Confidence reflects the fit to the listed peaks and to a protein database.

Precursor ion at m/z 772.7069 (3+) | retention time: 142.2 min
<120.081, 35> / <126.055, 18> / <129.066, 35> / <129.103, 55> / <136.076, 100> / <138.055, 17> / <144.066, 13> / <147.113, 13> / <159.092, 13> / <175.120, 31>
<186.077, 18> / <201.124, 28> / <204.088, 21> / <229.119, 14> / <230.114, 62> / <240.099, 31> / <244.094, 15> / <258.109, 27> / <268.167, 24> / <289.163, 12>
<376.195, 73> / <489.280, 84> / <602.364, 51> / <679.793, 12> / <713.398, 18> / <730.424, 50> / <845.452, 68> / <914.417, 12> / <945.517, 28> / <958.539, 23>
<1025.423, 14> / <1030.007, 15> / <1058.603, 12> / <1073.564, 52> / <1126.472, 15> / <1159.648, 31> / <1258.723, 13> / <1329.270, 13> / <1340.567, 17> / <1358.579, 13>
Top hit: EQYTDKYDTVDLDQLISNR, probability 0.99
Calculated monoisotopic mass: 2315.0917 Da
Bonds covered: 10 of 18
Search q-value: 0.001
Taxon: Bombyx mori
Specificity: one end was not made by the enzyme
Order not shown by the fragments: E1-Q2, Y3-V10
Assigned peaks: 136.076 -> imm. Y, 175.120 -> y(1), 201.124 -> int(TV), 229.119 -> int(DL), 230.114 -> a(2), 240.099 -> b(2)-H2O, 244.094 -> int(DQ), 258.109 -> b(2), 289.163 -> y(2), 376.195 -> y(3), 489.280 -> y(4), 602.364 -> y(5), 679.793 -> b(11)²⁺, 713.398 -> y(6)-NH3, 730.424 -> y(6), 845.452 -> y(7), 914.417 -> b(15)²⁺, 958.539 -> y(8), 1025.423 -> b(8)-H2O, 1030.007 -> y(17)²⁺, 1073.564 -> y(9), 1126.472 -> b(9)-H2O, 1340.567 -> b(11)-H2O, 1358.579 -> b(11)

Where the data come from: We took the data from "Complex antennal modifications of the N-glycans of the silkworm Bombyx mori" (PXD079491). The sample is from Bombyx mori. Sample conditions: extract: HILIC glycopeptide enrichment, trypsin in-solution digest. enzyme=trypsin. Instrument: Q Exactive HF (fragmentation by HCD).